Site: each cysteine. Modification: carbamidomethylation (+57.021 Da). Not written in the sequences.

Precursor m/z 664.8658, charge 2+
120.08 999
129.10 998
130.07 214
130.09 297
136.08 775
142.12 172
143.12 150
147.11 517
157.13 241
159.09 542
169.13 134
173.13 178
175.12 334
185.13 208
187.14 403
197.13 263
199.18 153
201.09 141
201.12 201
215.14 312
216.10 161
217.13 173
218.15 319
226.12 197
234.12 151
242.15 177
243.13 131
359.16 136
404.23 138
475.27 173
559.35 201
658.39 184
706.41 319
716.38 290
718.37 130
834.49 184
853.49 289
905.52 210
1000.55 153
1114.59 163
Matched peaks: {"immonium F": 120.08, "y(1)-H2O": 129.10, "y(1)": 147.11, "a(2)": 187.14, "y(6)": 706.41, "b(2)": 215.14, "y(1)-NH3": 130.09, "y(7)": 853.49, "b(2)-H2O": 197.13, "y(5)": 559.35, "y(9)": 1114.59, "y(8)": 1000.55}
Peptide: ITNFFFGLLEK, firm, 99%
PTMs: none; Molecular formula: C66H97N13O16; Monoisotopic mass: 1327.7176 Da; Share of listed intensity explained: 44%; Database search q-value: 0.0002; Measured neutral mass: 1327.717 Da

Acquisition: Protein digestion was performed with trypsin. These are HCD spectra acquired on Q Exactive HF.